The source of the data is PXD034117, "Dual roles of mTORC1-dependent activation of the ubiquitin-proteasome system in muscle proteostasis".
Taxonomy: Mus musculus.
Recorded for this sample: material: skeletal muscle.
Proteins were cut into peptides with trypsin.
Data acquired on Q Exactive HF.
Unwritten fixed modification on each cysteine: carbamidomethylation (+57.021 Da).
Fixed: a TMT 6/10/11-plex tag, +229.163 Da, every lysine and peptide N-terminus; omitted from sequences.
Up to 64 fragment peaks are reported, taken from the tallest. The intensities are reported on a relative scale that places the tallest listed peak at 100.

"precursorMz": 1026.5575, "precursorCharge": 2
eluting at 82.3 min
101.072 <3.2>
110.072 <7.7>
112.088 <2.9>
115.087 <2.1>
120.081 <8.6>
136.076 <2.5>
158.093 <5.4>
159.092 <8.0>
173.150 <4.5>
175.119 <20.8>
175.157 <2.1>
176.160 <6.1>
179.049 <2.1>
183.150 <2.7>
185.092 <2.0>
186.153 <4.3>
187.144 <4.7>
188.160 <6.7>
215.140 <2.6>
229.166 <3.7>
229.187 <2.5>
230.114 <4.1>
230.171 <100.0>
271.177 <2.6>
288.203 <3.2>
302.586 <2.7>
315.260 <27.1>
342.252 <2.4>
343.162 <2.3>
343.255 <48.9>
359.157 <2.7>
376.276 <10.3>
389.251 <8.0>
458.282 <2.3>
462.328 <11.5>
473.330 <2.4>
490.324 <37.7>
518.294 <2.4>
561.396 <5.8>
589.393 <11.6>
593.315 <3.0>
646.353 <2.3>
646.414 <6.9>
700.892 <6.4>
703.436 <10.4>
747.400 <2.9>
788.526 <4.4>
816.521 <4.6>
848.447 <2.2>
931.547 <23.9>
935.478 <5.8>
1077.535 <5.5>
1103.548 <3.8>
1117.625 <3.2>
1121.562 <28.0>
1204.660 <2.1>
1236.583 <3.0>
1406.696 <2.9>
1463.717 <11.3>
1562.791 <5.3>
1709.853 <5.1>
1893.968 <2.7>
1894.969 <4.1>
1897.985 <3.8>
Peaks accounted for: 175.119 (y1+) | 288.203 (y2+) | 389.251 (y3+) | 518.294 (y4+) | 646.353 (y5+) | 747.400 (y6+) | 848.447 (y7+) | 935.478 (y8+) | 1121.562 (y9+) | 1236.583 (y10+) | 1406.696 (y12+) | 1463.717 (y13+) | 1562.791 (y14+) | 1709.853 (y15+) | 343.255 (b1+) | 490.324 (b2+) | 589.393 (b3+) | 646.414 (b4+) | 703.436 (b5+) | 816.521 (b6+) | 931.547 (b7+) | 1117.625 (b8+) | 1204.660 (b9+) | 158.093 (y1-NH3+) | 271.177 (y2-NH3+) | 1103.548 (y9-H2O+) | 315.260 (a1+) | 462.328 (a2+) | 561.396 (a3+) | 788.526 (a6+) | 187.144 (int. TL-CO) | 215.140 (int. TL) | 230.114 (int. TQ) | 343.162 (int. GGLD) | 359.157 (int. TQE) | 101.072 (immonium Q) | 112.088 (immonium R-NH3) | 120.081 (immonium F) | 159.092 (immonium W) | 230.171 (intact tag)
Ranking:
#1 LFVGGLDWSTTQETLR (confidence 99%)
Modified residues: only the fixed ones; Error: +5.6 ppm; Explained intensity: 83%; Protein: DAZ-associated protein 1 (Dazap1, Q9JII5); Protein positions: 12-27; Taxon: Mus musculus; Order not shown by the fragments: none